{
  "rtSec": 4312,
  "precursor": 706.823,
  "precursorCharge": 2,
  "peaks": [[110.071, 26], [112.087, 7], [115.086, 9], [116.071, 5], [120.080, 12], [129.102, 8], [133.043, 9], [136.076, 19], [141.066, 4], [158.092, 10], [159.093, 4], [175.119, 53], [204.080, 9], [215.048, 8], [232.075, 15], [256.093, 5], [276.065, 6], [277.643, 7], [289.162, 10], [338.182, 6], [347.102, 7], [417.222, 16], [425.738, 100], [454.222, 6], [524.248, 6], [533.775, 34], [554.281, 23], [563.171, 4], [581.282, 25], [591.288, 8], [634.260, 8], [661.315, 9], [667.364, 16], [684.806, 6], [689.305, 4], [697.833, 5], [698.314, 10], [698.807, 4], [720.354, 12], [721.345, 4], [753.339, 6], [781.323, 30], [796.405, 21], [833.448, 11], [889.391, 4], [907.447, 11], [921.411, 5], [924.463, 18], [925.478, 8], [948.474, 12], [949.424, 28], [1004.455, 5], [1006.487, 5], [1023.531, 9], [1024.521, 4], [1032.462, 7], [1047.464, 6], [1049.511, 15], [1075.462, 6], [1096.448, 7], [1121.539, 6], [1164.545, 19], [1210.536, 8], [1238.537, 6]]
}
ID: AC[+57.0215]DTDLRGWYR 99%
Calculated monoisotopic mass: 1411.6303 Da | Matched intensity: 54% | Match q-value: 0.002 | Species: Homo sapiens | Observed mass: 1411.631 Da | Termini: one end was not made by the enzyme | Stretches of unproven order: A1-C2, T4-D5, L6-R7
What each peak is:
  175.119 y1
  338.182 y2
  581.282 y4
  425.738 y6^2+
  533.775 y8^2+
  591.288 y9^2+
  232.075 b2
  347.102 b3
  563.171 b5
  889.391 b8
  1075.462 b9
  158.092 y1-NH3
  720.354 y5-NH3
  833.448 y6-NH3
  417.222 y6-NH3^2+
  948.474 y7-NH3
  1049.511 y8-NH3
  1164.545 y9-NH3
  204.080 a2
  1047.464 a9
  698.314 precursor-NH3^2+
  276.065 int(C[+57.0215]D)
  112.087 immonium R-NH3
  133.043 immonium C(cam)
  136.076 immonium Y
  159.093 immonium W

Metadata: Species: Homo sapiens. Sample details: material: urine; method: Orbitrap Exploris 480, FAIMS 3 compensation voltages, 180 min gradient. Peptides were produced with trypsin as the protease. Dissociation method: HCD.